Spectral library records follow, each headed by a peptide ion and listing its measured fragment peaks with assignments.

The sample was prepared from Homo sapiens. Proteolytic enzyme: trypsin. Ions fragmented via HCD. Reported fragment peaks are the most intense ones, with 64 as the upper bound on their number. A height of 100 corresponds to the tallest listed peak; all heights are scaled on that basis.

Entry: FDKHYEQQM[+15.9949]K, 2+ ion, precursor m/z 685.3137
    120.08:22 Imm-F
    129.10:100 y(1)-H2O
    130.09:9 y(1)-NH3
    138.06:6
    147.11:15 y(1)
    212.14:8
    226.12:17
    230.15:19 y(2)-CH4SO
    231.12:43
    232.14:6
    235.11:9 a(2)
    244.13:17
    257.12:6
    263.10:6 b(2)
    266.16:5
    273.13:6
    294.15:23 y(2)
    301.13:14
    341.18:9
    358.21:6 y(3)-CH4SO
    391.20:8 b(3)
    404.20:9 y(3)-H2O
    405.18:8 y(3)-NH3
    430.17:6 internal HYE
    449.70:7
    458.22:24 y(7)-CH4SO(2+)
    469.24:10
    483.23:9
    486.27:9 y(4)-CH4SO
    490.22:15 y(7)(2+)
    500.26:9 a(4)
    510.25:44 b(4)-H2O
    522.27:16 y(8)-CH4SO(2+)
    528.26:8 b(4)
    533.24:5 y(4)-NH3
    538.74:6 b(8)(2+)
    549.23:5 internal YEQQ
    550.26:8 y(4)
    554.27:9 y(8)(2+)
    558.23:9 internal HYEQ
    579.78:10 y(9)-CH4SO(2+)
    611.78:7 y(9)(2+)
    615.31:21 y(5)-CH4SO
    644.31:8
    644.80:11
    652.84:13
    653.31:28
    663.32:7 a(5)
    679.31:11 y(5)
    691.32:14 b(5)
    756.40:10
    761.34:5
    769.32:6
    778.37:49 y(6)-CH4SO
    814.38:5
    820.36:14 b(6)
    842.37:25 y(6)
    898.41:6
    915.43:44 y(7)-CH4SO
    948.42:12 b(7)
    951.96:5
    965.45:5
    979.43:19 y(7)
    1076.48:9 b(8)
Confidence: 0.99

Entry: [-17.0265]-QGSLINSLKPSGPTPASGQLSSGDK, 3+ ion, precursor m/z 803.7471
    169.10:11 internal PA
    185.16:22
    213.16:10
    268.17:24
    268.45:8
    315.17:10 internal INS
    323.17:8
    339.24:8 internal LKP
    341.18:73 a(4)
    369.18:64 b(4)
    454.26:34 a(5)
    482.26:33 b(5)
    493.23:10 y(5)
    516.27:8
    523.76:73 y(11)(2+)
    562.91:41
    568.31:26
    606.31:10 y(6)
    618.32:10
    633.31:9
    683.34:19 b(7)
    688.37:10
    734.36:10
    743.36:22 y(16)(2+)
    751.38:16
    751.87:27
    756.03:11
    761.43:20
    764.40:8
    778.41:8 b(8)-H2O
    787.43:8
    791.39:23 y(8)
    796.42:8 b(8)
    801.44:9
    801.93:11
    807.40:8 y(17)(2+)
    807.90:20
    810.43:12
    837.42:9
    878.42:22 y(9)
    879.43:23 y(9) isotope
    882.46:9
    907.47:9 y(19)(2+)
    907.97:23
    916.44:12
    949.46:30 y(10)
    955.98:19 y(20)-NH3(2+)
    964.49:75 y(20)(2+)
    965.48:41
    980.55:56
    1009.49:12
    1021.03:10 y(21)(2+)
    1046.51:100 y(11)
    1048.50:12
    1078.53:9
    1080.51:8
    1093.63:24
    1148.57:8
    1163.73:9
    1176.57:8
    1235.63:47
    1237.64:8
    1467.69:17 y(16)-H2O
    1485.70:40 y(16)
Confidence: 0.99

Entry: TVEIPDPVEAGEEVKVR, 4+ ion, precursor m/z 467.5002
    101.07:9
    102.06:18 Imm-E
    110.07:6
    113.07:29
    120.08:100
    127.09:5
    129.07:5
    129.10:27
    130.09:8
    136.08:26
    147.11:12
    155.08:8
    161.07:12
    169.13:29
    173.09:9
    173.13:59 a(2)
    175.12:22 y(1)
    183.08:9
    185.09:8
    187.07:16
    189.07:6
    197.13:18
    201.12:41 b(2)
    202.08:5
    204.13:9
    213.09:21
    215.14:24
    218.15:12
    229.12:13
    233.16:34
    243.13:6
    245.08:5
    261.16:7
    274.19:14 y(2)
    283.14:5
    306.69:7 y(5)-H2O(2+)
    315.17:9
    316.11:5 internal GEE
    317.22:12
    326.17:9 internal IPD
    330.16:36 b(3)
    358.16:14 internal EEV
    402.28:19 y(3)
    408.73:11 y(7)(2+)
    430.30:6
    443.25:14 b(4)
    499.77:16 y(9)-H2O(2+)
    501.35:20 y(4)
    508.77:7 y(9)(2+)
    545.33:7
    586.33:8
    606.83:5 y(11)(2+)
    630.39:19 y(5)
    631.38:13
    632.38:13
    674.37:28
    718.42:6
    734.36:6
    745.46:10
    759.43:7 y(6)
    787.46:11
    816.45:22 y(7)
    887.49:17 y(8)
    1016.54:13 y(9)
Confidence: 0.99

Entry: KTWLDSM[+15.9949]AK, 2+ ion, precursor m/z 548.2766
    101.11:8 a(1)
    110.07:3
    129.10:100 y(1)-H2O
    130.09:88 y(1)-NH3
    136.08:7
    147.11:16 y(1)
    151.09:4
    159.09:3 Imm-W
    173.09:3
    175.12:5
    185.13:5
    201.09:5
    201.12:28 y(2)-NH3
    212.14:6 b(2)-H2O
    218.15:6 y(2)
    229.12:22 internal LD
    230.15:10 b(2)
    233.13:3
    244.13:5
    260.14:6 internal TW-CO
    288.13:4 internal TW
    300.15:3
    334.85:3
    350.11:3
    372.20:6
    388.22:6 y(4)-CH4SO
    389.24:3
    398.21:3
    452.22:15 y(4)
    490.23:4
    496.28:3
    503.24:7 y(5)-CH4SO
    503.62:2
    505.25:3
    507.77:4
    516.28:15 parent-CH4SO(2+)
    517.33:4
    530.23:10
    539.28:9 parent-H2O(2+)
    539.77:9 parent-NH3(2+)
    567.24:18 y(5)
    591.31:3
    592.32:3
    616.33:15 y(6)-CH4SO
    617.35:3
    640.34:2
    644.34:4 b(5)
    659.36:4
    662.34:3
    680.33:24 y(6)
    781.38:4
    782.37:3
    791.40:4
    795.42:8
    802.41:29 y(7)-CH4SO
    866.40:24 y(7)
    867.47:11
    885.45:7
    886.48:3
    903.45:32 y(8)-CH4SO
    913.44:3
    937.50:21
    949.42:5
    967.45:31 y(8)
Confidence: 0.99